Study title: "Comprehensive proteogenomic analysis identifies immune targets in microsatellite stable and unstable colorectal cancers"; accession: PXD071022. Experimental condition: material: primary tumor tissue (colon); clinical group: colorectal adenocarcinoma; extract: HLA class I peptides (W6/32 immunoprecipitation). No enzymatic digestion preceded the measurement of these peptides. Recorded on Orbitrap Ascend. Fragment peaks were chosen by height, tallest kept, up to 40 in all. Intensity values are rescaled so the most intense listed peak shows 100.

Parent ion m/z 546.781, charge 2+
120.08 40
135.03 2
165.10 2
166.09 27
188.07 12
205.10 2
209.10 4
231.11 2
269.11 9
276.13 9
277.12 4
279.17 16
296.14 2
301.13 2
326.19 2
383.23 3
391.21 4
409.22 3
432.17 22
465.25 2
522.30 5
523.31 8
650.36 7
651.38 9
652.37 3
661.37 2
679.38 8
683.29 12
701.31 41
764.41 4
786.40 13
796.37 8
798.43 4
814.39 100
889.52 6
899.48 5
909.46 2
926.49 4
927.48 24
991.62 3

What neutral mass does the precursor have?
Mass (neutral) 1091.547 Da, computed as (m/z − 1.00728) × 2.

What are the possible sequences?
1. MHYPTALLF (99%)

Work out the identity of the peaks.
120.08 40 immonium F
135.03 2 ?
165.10 2 ?
166.09 27 y1
188.07 12 ?
205.10 2 ?
209.10 4 ?
231.11 2 ?
269.11 9 b2
276.13 9 ?
277.12 4 ?
279.17 16 y2
296.14 2 ?
301.13 2 int(HY)
326.19 2 ?
383.23 3 int(PTAL)
391.21 4 ?
409.22 3 ?
432.17 22 b3
465.25 2 ?
522.30 5 ?
523.31 8 ?
650.36 7 ?
651.38 9 ?
652.37 3 ?
661.37 2 ?
679.38 8 ?
683.29 12 b6-H2O
701.31 41 b6
764.41 4 ?
786.40 13 a7
796.37 8 ?
798.43 4 ?
814.39 100 b7
889.52 6 ?
899.48 5 a8
909.46 2 b8-H2O
926.49 4 ?
927.48 24 b8
991.62 3 ?
Probable co-eluting peptide: AHSILQFQF, 2+, precursor 545.79. Ions: b2 = 209.10, b3 = 296.14, b4 = 409.22, b5 = 522.30, b6 = 650.36